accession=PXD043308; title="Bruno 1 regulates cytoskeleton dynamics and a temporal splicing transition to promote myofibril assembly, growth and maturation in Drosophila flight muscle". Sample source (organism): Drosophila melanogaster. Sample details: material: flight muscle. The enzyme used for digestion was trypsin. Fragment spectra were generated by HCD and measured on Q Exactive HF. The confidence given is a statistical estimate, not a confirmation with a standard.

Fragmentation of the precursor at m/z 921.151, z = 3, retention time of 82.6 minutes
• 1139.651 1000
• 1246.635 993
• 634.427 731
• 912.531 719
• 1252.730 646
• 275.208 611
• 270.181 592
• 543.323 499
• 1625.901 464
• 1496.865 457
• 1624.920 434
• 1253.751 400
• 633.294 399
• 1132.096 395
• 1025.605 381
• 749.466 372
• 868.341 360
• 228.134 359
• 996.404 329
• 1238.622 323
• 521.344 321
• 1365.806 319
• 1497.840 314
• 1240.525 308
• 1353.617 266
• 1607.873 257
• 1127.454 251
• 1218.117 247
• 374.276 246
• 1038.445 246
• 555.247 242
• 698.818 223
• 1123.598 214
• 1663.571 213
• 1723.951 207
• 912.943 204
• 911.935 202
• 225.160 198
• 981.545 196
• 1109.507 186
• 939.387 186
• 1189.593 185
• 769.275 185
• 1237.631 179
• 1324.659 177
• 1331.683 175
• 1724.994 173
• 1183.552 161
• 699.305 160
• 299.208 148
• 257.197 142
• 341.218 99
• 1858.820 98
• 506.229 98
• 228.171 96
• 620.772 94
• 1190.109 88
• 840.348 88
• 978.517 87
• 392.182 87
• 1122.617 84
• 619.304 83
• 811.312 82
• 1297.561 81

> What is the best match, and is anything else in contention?
VGLGGDGEDTHVQMLLNLYDLFVKK - 0.99

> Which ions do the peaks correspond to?
mz,ion
228.134,int(VQ)
228.171,int(VK)
257.197,y(2)-H2O
270.181,b(3)
275.208,y(2)
341.218,int(LLN)
374.276,y(3)
392.182,int(LYD)
521.344,y(4)
633.294,b(13)²⁺
634.427,y(5)
698.818,b(14)²⁺
749.466,y(6)
912.531,y(7)
981.545,y(16)²⁺
1025.605,y(8)
1038.445,b(11)
1122.617,y(9)-NH3
1123.598,y(19)-NH3²⁺
1132.096,y(19)²⁺
1139.651,y(9)
1189.593,y(20)²⁺
1218.117,y(21)²⁺
1237.631,y(22)-H2O²⁺
1246.635,y(22)²⁺
1252.730,y(10)
1331.683,y(24)²⁺
1365.806,y(11)
1496.865,y(12)
1607.873,y(13)-NH3
1624.920,y(13)
1723.951,y(14)

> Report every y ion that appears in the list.
y2, y3, y4, y5, y6, y7, y8, y9, y10, y11, y12, y13, y14, y16, y19, y20, y21, y22 and y24.

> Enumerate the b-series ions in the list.
b3, b11, b13 and b14.